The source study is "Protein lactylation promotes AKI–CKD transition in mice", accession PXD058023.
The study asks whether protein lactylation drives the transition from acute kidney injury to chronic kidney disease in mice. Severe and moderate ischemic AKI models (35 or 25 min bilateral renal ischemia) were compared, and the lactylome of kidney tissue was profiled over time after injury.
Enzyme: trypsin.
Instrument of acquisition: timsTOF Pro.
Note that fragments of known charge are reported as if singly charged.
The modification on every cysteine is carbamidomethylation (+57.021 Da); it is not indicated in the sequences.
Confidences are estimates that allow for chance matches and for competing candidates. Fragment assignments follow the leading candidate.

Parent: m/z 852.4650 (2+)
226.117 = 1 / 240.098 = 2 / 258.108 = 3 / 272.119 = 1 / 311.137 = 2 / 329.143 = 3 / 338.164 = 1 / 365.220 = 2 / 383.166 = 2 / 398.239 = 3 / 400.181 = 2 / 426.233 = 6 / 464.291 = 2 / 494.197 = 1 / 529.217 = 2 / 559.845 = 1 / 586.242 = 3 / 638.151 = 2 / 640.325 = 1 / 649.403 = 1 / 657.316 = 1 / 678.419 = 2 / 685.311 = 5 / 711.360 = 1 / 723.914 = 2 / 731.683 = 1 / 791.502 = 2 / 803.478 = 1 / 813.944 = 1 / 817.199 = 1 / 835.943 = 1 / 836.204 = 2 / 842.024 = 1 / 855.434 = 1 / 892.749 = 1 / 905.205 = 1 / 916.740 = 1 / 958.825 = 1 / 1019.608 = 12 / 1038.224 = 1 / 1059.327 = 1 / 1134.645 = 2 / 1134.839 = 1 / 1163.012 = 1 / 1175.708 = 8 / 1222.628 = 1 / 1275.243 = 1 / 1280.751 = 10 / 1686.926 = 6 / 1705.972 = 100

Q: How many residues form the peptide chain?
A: Number of residues: 15.

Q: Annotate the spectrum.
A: 365.220 y3 | 464.291 y4 | 678.419 y5 | 791.502 y6 | 1019.608 y8 | 559.845 y9++ | 1175.708 y10 | 723.914 y13++ | 258.108 b2 | 329.143 b3 | 400.181 b4 | 529.217 b5 | 586.242 b6 | 685.311 b7 | 240.098 b2-H2O | 311.137 b3-H2O | 1222.628 b11-H2O | 657.316 a7

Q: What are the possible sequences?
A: EQAAEGVDLIK(+86.04)VFAK
Confidence: probable